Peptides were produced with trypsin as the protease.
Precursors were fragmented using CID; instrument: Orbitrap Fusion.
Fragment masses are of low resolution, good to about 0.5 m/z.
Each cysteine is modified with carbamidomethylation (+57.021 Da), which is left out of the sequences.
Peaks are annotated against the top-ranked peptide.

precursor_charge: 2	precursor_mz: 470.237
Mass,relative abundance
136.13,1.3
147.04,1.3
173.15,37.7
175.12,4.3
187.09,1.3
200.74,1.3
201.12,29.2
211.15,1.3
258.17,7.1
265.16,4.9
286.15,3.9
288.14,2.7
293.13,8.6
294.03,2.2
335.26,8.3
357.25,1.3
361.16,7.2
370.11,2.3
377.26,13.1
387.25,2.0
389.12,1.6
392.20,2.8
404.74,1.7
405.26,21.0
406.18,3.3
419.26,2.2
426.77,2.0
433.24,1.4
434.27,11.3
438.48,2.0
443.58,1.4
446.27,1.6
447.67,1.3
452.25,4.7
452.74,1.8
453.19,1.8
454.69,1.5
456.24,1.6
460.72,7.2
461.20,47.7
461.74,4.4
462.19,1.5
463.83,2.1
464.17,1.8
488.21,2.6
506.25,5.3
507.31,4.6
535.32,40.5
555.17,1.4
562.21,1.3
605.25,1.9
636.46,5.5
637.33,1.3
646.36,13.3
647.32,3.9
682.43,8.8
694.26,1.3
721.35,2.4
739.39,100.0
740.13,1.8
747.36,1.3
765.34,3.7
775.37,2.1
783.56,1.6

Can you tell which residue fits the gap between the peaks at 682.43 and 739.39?
The difference is 56.96, which corresponds to glycine (G), residue mass 57.02.

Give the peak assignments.
173.15 (a2); 175.12 (y1); 201.12 (b2); 258.17 (b3); 335.26 (y2); 377.26 (a4); 405.26 (b4); 406.18 (b4+i); 426.77 (y7^2); 434.27 (y3); 461.20 (precursor-18^2); 488.21 (b5-18); 506.25 (b5); 535.32 (y4); 682.43 (y5); 721.35 (y6-18); 739.39 (y6); 765.34 (b7)

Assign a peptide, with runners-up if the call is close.
1. SLGFTVCR | 0.99

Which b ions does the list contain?
b2, b3, b4, b5 and b7.

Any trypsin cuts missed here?
No site was missed.

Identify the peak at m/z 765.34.
m/z 765.34 is b7: the first 7 residues (SLGFTVC), charge 1+.

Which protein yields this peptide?
Sm domain-containing protein (AB1Y20_005875, A0AB34J1M3), residues 67 to 74.